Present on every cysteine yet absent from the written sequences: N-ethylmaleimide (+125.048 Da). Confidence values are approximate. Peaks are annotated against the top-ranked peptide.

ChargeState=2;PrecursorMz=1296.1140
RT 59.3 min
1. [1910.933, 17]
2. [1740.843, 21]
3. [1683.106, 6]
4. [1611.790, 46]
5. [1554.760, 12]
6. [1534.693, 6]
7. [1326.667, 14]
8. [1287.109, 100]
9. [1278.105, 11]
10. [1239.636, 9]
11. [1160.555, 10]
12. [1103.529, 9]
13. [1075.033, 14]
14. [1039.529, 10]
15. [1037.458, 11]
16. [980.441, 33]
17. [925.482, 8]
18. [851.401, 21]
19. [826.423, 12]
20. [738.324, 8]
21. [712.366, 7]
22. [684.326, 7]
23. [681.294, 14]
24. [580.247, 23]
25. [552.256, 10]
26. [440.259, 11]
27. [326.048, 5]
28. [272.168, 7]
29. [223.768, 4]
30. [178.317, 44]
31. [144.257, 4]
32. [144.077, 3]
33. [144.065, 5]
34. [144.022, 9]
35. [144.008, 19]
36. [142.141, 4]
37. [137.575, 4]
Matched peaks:
y2: 272.168
y4: 440.259
y8: 712.366
y9: 826.423
y10: 925.482
y11: 1039.529
y13: 1239.636
y14: 1326.667
y16: 1554.760
y17: 1611.790
y18: 1740.843
y20: 1910.933
y22^2: 1075.033
y23^2: 1103.529
b1: 144.065
b5: 580.247
b6: 681.294
b7: 738.324
b8: 851.401
b9: 980.441
b10: 1037.458
b24^2: 1160.555
b15-18: 1534.693
prec-18^2: 1287.109
Assignment: [Acetyl]-TQNGHTGLEGPMSSLNVNGGSAPAPR [99%]
PTMs: acetylation on the N-terminus; Molecular formula: C106H171N35O39S; Theoretical neutral mass: 2590.2194 Da; Mass error: -2.3 ppm; Intensity explained: 77%; Bond coverage: 17 of 25; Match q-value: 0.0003; Order not shown by the fragments: Q2-N3, P11-M12, S14-L15, G19-A22, P23-A24, P25-R26

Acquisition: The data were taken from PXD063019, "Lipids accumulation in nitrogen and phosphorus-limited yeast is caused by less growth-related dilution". The study's record names Yarrowia lipolytica and Rhodotorula toruloides. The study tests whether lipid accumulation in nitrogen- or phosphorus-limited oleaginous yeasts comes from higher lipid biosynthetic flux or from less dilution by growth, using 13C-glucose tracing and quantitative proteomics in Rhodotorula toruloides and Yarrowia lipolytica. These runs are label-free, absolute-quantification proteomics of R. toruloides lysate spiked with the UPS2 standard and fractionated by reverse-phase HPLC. Sample conditions: strain: IFO0880; material: cells; method: label-free data-dependent acquisition, Orbitrap Fusion Lumos. The digest was prepared with trypsin. Ion dissociation was performed by HCD.